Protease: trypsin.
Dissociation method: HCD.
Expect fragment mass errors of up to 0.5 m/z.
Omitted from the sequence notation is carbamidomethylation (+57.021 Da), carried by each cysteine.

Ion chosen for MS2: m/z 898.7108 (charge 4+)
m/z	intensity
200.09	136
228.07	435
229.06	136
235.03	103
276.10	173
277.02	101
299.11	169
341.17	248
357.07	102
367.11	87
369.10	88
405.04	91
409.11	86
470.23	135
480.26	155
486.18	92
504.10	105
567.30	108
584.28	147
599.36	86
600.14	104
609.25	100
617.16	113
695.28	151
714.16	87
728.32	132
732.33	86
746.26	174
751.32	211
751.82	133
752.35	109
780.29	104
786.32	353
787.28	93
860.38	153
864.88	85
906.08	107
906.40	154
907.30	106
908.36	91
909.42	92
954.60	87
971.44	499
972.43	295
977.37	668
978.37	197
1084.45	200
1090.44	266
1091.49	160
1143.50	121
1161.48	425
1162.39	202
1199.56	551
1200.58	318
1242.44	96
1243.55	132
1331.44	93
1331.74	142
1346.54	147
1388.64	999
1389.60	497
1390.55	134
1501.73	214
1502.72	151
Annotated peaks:
480.26: y4
609.25: y5
746.26: y6
906.40: y7
977.37: y8
1090.44: y9
1161.48: y10
1331.74: y12
1388.64: y13
1501.73: y14
751.32: y14^2
864.88: y16^2
357.07: b3
470.23: b4
584.28: b5
786.32: b7
971.44: b9
486.18: b9^2
1084.45: b10
1199.56: b11
600.14: b11^2
1346.54: b12
228.07: y2-18
728.32: y6-18
1143.50: y10-18
567.30: b5-17
787.28: b7 iso1
907.30: y7 iso1
972.43: b9 iso1
978.37: y8 iso1
1091.49: y9 iso1
1162.39: y10 iso1
1200.58: b11 iso1
1389.60: y13 iso1
1502.72: y14 iso1
Candidate: KLDLNSDGQLDFQEFLNLIGGLAIACHESFVK 99%
Mods: only the fixed ones
Calculated monoisotopic mass: 3590.8079 Da
Precursor mass error: +1.7 ppm
Share of listed intensity explained: 72%
Bond coverage: 19 of 31
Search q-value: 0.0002